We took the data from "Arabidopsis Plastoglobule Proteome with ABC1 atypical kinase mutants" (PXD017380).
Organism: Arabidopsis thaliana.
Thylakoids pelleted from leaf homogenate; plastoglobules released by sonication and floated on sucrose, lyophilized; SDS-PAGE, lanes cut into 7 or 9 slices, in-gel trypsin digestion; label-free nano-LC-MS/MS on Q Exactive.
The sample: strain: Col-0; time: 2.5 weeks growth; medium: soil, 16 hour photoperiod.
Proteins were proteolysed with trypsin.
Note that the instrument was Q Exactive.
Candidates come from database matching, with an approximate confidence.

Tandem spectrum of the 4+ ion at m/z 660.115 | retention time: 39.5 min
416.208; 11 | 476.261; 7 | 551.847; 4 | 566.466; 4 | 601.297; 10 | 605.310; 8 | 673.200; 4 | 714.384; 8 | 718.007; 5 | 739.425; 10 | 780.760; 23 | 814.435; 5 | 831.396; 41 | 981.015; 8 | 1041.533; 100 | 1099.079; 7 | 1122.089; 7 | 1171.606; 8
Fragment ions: 476.261 y4, 605.310 y5, 831.396 y7, 416.208 y7^2+, 1041.533 y9, 1122.089 y20^2+, 780.760 y21^3+, 601.297 PPSVGY internal
First choice: ALIPPSVGYINETLKPIPEEFGPR
Certainty: probable
Modified residues: none; Elemental formula: C123H193N29O35; Share of listed intensity explained: 77%; Backbone bonds with an ion: 6 of 23; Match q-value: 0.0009; Order not shown by the fragments: A1-I3, P5-K15, P16-I17, P18-E19, F21-R24